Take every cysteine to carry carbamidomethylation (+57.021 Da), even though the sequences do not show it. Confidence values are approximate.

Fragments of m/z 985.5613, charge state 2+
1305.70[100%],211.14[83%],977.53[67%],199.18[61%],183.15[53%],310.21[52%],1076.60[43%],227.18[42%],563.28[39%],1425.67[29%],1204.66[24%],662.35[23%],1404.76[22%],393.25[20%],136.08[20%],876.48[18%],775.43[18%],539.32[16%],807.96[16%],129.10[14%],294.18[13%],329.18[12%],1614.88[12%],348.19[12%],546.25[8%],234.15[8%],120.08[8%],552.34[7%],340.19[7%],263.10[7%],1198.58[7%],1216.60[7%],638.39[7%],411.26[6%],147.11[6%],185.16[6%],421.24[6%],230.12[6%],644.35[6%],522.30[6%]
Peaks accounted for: y12 (1305.70), internal-PL (211.14), y9 (977.53), a2 (199.18), internal-PL-CO (183.15), internal-PLV (310.21), y10 (1076.60), b2 (227.18), y5 (563.28), y11 (1204.66), y6 (662.35), y8 (876.48), y7 (775.43), internal-PLVTQ (539.32), y15++ (807.96), y1-H2O (129.10), internal-VTQ (329.18), y3 (348.19), y5-NH3 (546.25), y2 (234.15), internal-LEP (340.19), internal-PLVTQV (638.39), internal-PLVT (411.26), y1 (147.11), internal-TQ (230.12), y12-H2O++ (644.35)
Call: LLEPLVTQVTTLVNTNSK - 0.70 / LLEPLVTQVTTLVNTSNK - 0.25
The evidence is split between these peptides.

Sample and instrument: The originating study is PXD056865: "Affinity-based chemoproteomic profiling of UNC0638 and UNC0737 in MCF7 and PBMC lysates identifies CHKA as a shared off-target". Organism: Homo sapiens. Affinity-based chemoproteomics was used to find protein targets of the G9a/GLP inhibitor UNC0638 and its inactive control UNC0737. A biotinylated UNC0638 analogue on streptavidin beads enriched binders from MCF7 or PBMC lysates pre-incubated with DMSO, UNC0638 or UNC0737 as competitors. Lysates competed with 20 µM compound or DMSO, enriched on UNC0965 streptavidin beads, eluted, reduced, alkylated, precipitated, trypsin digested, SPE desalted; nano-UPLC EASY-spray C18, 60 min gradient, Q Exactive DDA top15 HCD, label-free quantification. The sample: strain: MCF7; material: whole cell lysate; extract: affinity pull-down on immobilised UNC0965 (biotinylated UNC0638). The proteins were cleaved with trypsin. Spectra from Q Exactive. Peaks come from MaxQuant's processed lists, in which most multiply charged fragments are given as 1+.